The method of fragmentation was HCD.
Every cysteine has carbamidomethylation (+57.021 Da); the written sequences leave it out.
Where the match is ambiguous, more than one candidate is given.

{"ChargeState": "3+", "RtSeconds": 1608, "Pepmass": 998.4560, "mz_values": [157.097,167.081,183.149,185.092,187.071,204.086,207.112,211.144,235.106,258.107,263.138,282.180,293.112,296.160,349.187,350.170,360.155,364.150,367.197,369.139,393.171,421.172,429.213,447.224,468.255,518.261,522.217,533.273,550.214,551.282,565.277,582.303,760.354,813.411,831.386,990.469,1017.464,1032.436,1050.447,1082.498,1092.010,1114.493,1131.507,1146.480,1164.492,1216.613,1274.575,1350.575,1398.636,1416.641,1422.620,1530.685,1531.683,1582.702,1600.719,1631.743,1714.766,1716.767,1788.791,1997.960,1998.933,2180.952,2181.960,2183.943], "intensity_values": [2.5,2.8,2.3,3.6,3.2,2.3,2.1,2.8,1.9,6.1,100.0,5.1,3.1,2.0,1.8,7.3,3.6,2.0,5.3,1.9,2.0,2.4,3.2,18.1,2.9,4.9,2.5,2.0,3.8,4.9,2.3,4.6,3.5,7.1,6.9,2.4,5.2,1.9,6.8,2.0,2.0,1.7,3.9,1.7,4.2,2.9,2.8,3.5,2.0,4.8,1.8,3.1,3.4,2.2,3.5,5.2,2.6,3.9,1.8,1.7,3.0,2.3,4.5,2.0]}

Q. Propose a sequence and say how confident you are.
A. GEAYEPLAWNPEESTGGPHSAPPTAPSPF
Estimated probability: 0.99
Close rivals: none

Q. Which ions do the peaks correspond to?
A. internal PS-CO at 157.097 | internal PS-H2O at 167.081 | internal PL-CO at 183.149 | internal PS at 185.092 | b2 at 187.071 | internal AY-CO at 207.112 | internal PL at 211.144 | internal AY at 235.106 | b3 at 258.107 | y2 at 263.138 | internal PLA at 282.180 | internal YE at 293.112 | internal PPT at 296.160 | y3 at 350.170 | internal EAY at 364.150 | internal APPT at 367.197 | b4 at 421.172 | y4-H2O at 429.213 | y4 at 447.224 | y5 at 518.261 | a5 at 522.217 | b5 at 550.214 | internal PPTAPS at 551.282 | internal PLAWN at 582.303 | b7 at 760.354 | y8 at 813.411 | b8 at 831.386 | b9 at 1017.464 | b10 at 1131.507 | b21 at 2180.952 | b21 M+1 at 2181.960

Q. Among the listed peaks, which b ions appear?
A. b2, b3, b4, b5, b7, b8, b9, b10 and b21.